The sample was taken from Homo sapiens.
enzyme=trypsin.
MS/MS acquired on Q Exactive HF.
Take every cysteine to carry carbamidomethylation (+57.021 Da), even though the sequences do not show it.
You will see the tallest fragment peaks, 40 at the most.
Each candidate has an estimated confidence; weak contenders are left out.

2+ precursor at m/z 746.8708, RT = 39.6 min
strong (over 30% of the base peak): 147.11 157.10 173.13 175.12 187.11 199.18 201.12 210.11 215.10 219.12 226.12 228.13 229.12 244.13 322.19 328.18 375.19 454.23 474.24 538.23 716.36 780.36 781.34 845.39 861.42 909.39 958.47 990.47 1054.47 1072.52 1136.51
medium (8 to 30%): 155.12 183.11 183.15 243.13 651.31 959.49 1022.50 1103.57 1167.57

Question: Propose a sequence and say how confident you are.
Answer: VGSLNLEELSEM(ox)R
Chance of being right: 99%
Lower-ranked matches: none in contention

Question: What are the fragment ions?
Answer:
- b2, 157.10
- y1, 175.12
- b3-H2O, 226.12
- b3, 244.13
- b5-NH3, 454.23
- y4, 538.23
- y5, 651.31
- y6-CH4SO, 716.36
- y6, 780.36
- y7-CH4SO, 845.39
- y7, 909.39
- y9-CH4SO, 1072.52
- y9, 1136.51

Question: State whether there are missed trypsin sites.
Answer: Missed cleavages: none.